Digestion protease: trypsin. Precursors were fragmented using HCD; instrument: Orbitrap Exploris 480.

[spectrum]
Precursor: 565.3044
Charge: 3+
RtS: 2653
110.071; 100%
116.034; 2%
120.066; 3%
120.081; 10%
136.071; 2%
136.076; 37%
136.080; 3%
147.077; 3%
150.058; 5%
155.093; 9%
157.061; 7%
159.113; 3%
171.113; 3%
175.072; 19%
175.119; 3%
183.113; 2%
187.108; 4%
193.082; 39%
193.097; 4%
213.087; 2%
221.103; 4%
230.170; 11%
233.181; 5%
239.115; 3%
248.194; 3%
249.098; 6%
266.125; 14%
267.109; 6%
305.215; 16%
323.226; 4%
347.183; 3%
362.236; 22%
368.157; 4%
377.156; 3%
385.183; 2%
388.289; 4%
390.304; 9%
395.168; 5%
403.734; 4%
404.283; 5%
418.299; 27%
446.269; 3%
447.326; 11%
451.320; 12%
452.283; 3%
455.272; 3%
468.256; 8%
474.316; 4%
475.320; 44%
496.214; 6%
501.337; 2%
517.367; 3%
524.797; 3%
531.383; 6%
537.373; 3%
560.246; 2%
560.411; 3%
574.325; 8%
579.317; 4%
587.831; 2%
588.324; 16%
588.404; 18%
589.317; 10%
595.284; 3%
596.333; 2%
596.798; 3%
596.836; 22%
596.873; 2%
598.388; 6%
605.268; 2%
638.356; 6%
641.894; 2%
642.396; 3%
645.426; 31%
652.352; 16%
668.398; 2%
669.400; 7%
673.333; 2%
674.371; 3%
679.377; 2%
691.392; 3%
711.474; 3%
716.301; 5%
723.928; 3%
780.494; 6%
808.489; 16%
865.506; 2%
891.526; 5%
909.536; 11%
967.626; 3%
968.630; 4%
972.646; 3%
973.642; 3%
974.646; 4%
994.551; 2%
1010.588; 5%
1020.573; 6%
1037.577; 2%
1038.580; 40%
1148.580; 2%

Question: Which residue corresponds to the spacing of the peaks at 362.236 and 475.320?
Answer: The gap comes to 113.084. The residue that fits is leucine or isoleucine (L/I), residue mass 113.084.

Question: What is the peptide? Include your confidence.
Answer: [+304.2071]-GILGYTEHQVVSS, high

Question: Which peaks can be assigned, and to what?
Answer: immonium H (110.071), b2+ (475.320), b7+ (1038.580), y2+ (193.082), immonium Y (136.076), b4+ (645.426), b1+ (362.236), y2-H2O+ (175.072), b3+ (588.404), b5+ (808.489), b9++ (652.352), intact tag (305.215), b8++ (588.324), int HQ (266.125), a2+ (447.326), b6+ (909.536), int EH-H2O (249.098), a5+ (780.494), b7-H2O+ (1020.573), int TEHQ (496.214), int EH (267.109), b6-H2O+ (891.526), a7+ (1010.588), int EHQ (395.168), int TEH (368.157), int VS (187.108), b8-H2O++ (579.317), int EHQ-H2O (377.156), int VS-CO (159.113), a3+ (560.411), int LG (171.113), int EH-CO (239.115)

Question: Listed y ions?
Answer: y2.

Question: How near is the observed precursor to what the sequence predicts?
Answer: Taking 565.3075 as the calculated m/z, the error equals -5.5 ppm.

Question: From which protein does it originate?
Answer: Glyceraldehyde-3-phosphate dehydrogenase (GAPDH, P04406), residues 272 to 284.